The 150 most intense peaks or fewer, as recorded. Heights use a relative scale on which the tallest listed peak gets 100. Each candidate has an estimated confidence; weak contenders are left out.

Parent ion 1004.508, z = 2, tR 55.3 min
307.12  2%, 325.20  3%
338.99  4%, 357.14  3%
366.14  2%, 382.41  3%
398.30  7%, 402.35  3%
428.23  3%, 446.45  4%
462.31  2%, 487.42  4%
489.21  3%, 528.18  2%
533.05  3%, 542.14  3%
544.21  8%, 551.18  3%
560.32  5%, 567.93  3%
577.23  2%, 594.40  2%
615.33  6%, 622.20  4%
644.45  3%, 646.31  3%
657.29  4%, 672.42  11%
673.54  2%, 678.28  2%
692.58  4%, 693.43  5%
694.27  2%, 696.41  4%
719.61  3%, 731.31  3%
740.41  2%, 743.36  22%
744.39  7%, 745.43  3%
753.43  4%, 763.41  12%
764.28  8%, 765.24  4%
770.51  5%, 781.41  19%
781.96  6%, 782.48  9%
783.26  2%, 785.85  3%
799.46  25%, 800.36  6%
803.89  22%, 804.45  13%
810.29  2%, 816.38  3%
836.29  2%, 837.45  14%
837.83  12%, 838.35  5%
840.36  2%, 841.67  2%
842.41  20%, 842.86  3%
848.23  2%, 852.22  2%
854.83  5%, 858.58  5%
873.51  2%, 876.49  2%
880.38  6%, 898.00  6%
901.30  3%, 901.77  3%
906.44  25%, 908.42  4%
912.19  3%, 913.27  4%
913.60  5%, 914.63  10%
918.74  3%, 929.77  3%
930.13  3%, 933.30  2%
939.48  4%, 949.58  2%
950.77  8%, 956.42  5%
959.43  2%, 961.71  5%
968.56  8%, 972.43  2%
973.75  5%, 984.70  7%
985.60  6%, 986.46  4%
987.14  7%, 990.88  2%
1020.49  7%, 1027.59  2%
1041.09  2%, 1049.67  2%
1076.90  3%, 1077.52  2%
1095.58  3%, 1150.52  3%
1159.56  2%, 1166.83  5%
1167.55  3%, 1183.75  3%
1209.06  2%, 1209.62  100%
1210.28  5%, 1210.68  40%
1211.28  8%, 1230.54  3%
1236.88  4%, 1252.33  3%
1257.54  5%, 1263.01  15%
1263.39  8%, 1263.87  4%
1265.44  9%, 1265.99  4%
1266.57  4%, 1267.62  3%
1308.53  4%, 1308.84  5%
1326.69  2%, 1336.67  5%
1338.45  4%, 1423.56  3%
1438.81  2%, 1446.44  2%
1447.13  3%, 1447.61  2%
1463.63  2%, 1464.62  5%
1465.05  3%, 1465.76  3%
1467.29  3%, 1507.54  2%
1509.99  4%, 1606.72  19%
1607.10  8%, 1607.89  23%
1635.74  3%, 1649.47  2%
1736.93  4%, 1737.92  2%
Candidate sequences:
* AAASTPSNVPQAAVAGAGSGAPR | 99%
Molecular formula: C83H138N28O30; Monoisotopic mass: 2007.0134 Da; Intensity explained: 33%; Cleavages seen: 8 of 22; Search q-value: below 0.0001; Neutral mass: 2007.001 Da
Peak annotations: y3-H2O+ (325.20); y6+ (544.21); y7+ (615.33); y8+ (672.42); y8+ isotope (673.54); y9+ (743.36); y9+ isotope (744.39); b9-H2O+ (781.41); b9+ (799.46); b9+ isotope (800.36); y18++ (803.89); y10+ (842.41); b12-H2O+ (1077.52); y14+ (1209.62); b14+ (1265.44); b15+ (1336.67); b17+ (1464.62); y18+ (1606.72); b21+ (1736.93); b21+ isotope (1737.92)

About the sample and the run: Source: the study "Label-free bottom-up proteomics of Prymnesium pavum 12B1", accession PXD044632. The sample comes from Prymnesium parvum. Proteolysis was carried out with trypsin. Acquired on Orbitrap Fusion with CID. Fragment masses are of low resolution, good to about 0.5 m/z.